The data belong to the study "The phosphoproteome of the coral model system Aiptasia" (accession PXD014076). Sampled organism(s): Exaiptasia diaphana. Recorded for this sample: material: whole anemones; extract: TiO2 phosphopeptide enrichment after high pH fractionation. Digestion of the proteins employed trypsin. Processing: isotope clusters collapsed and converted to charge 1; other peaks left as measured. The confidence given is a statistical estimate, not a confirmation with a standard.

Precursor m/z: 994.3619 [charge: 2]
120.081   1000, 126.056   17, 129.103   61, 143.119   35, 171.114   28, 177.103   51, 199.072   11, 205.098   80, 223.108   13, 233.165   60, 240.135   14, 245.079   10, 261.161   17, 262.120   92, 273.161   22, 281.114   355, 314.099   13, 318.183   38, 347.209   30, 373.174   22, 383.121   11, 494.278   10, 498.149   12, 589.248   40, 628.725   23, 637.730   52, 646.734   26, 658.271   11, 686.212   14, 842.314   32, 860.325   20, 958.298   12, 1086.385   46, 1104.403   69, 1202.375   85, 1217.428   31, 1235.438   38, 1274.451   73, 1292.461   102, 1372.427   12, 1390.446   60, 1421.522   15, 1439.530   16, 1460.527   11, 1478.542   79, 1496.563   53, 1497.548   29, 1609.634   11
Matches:
1) KEDSES(ph)SDEDMGFGLFD - toss-up, 60%
2) KEDSESS(ph)DEDMGFGLFD - long shot, 35%
From protein: Large ribosomal subunit protein P2 (A0A913Y944)
Protein positions: 97-113
Precursor neutral mass: 1986.709 Da
Annotated peaks for the leading candidate:
- y2, 281.114
- b3, 373.174
- b5, 589.248
- b8, 958.298
- b10, 1202.375
- b12, 1390.446
- b2-H2O, 240.135
- b6-H3PO4, 658.271
- b8-H3PO4, 860.325
- b10-H3PO4, 1104.403
- b11-H3PO4, 1235.438
- b12-H3PO4, 1292.461
- b12-H2O, 1372.427
- b12-H3PO4^2, 646.734
- b13-H3PO4, 1439.530
- b14-H3PO4, 1496.563
- b15-H3PO4, 1609.634
- internal GL-CO, 143.119
- internal GL, 171.114
- internal GF-CO, 177.103
- internal GF, 205.098
- internal LF-CO, 233.165
- internal ED, 245.079
- internal LF, 261.161
- internal GFG, 262.120
- internal FGL, 318.183
- immonium F, 120.081